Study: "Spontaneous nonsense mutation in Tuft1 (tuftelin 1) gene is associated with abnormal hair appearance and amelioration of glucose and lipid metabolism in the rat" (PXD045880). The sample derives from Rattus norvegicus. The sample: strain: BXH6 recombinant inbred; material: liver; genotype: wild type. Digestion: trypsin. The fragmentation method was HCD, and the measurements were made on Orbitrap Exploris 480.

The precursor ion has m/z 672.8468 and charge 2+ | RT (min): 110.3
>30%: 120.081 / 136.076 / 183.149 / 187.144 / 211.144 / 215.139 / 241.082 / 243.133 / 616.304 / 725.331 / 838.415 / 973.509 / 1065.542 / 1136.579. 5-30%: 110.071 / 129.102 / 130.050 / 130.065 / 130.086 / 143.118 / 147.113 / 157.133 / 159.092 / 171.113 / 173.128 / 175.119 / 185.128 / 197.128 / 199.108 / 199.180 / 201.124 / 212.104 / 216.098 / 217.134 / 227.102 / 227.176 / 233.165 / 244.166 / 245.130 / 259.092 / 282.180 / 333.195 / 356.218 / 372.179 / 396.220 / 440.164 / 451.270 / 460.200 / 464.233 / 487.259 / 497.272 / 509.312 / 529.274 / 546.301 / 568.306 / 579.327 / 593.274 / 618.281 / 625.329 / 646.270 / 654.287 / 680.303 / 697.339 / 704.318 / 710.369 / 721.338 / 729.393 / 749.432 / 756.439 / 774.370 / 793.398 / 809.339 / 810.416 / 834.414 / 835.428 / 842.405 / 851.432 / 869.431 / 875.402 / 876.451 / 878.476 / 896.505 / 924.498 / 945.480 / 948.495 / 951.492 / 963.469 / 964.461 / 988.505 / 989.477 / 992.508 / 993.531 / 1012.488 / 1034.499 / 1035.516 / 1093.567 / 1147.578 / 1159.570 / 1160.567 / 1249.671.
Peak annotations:
immonium F	120.081
b1	130.050
y1	175.119
b2-H2O	241.082
b2	259.092
b3	372.179
y9++	487.259
y5	529.274
b5	616.304
b6	729.393
y8	876.451
y9	973.509
Hits:
- (ac)-SELPFLSPEGAR	very strong, 99%
Mods: acetylation on the N-terminus; Molecular formula: C60H93N15O20; Theoretical neutral mass: 1343.6721 Da; Precursor mass error: +5.1 ppm; Matched intensity: 20%; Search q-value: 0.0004; Observed mass: 1343.679 Da